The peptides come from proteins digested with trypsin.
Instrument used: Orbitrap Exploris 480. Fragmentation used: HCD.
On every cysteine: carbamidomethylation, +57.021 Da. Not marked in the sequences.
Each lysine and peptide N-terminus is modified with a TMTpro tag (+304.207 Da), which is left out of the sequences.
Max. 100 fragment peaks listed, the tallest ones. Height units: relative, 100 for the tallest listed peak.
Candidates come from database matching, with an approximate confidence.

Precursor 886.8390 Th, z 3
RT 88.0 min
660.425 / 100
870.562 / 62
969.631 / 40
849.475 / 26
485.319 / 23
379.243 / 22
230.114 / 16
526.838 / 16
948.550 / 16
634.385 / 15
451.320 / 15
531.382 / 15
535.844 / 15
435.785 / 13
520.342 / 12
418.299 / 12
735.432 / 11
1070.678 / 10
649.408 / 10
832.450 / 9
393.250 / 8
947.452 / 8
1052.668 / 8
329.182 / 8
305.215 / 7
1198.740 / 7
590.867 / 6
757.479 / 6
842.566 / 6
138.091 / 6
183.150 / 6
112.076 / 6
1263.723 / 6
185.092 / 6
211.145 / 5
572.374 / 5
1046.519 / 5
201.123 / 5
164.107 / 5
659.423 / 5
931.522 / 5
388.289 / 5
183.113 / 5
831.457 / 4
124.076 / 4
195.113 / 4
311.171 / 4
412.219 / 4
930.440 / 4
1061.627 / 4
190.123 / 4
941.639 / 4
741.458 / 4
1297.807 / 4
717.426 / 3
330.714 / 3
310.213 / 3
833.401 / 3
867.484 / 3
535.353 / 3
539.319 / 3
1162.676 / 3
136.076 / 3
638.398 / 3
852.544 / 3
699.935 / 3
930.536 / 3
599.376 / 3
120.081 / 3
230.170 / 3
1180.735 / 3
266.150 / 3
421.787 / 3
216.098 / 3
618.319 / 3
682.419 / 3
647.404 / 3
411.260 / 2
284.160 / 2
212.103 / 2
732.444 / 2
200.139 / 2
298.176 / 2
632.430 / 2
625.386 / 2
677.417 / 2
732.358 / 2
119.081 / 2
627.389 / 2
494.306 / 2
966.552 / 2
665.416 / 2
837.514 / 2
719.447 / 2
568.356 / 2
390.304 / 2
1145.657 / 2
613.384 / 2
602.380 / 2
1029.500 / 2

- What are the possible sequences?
  LLEPLVTQVTTLVNTNS(ph)K (secure, 99%)

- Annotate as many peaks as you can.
  183.113 (int VT-H2O), 183.150 (int PL-CO), 201.123 (int VT), 211.145 (int PL), 212.103 (int TQ-H2O), 216.098 (int NT), 230.114 (int TQ), 305.215 (tag ion), 310.213 (int PLV), 311.171 (int VTQ-H2O), 329.182 (int VTQ), 390.304 (a1), 411.260 (int PLVT), 418.299 (b1), 451.320 (y1), 520.342 (y2-H3PO4), 531.382 (b2), 539.319 (int PLVTQ), 618.319 (y2), 632.430 (a3), 634.385 (y3-H3PO4), 660.425 (b3), 732.358 (y3), 735.432 (y4-H3PO4), 757.479 (b4), 833.401 (y4), 842.566 (a5), 849.475 (y5-H3PO4), 852.544 (b5-H2O), 870.562 (b5), 941.639 (a6), 947.452 (y5), 948.550 (y6-H3PO4), 969.631 (b6), 1029.500 (y6-NH3), 1046.519 (y6), 1052.668 (b7-H2O), 1061.627 (y7-H3PO4), 1070.678 (b7), 1162.676 (y8-H3PO4), 1180.735 (b8-H2O), 1198.740 (b8), 1263.723 (y9-H3PO4), 1297.807 (b9)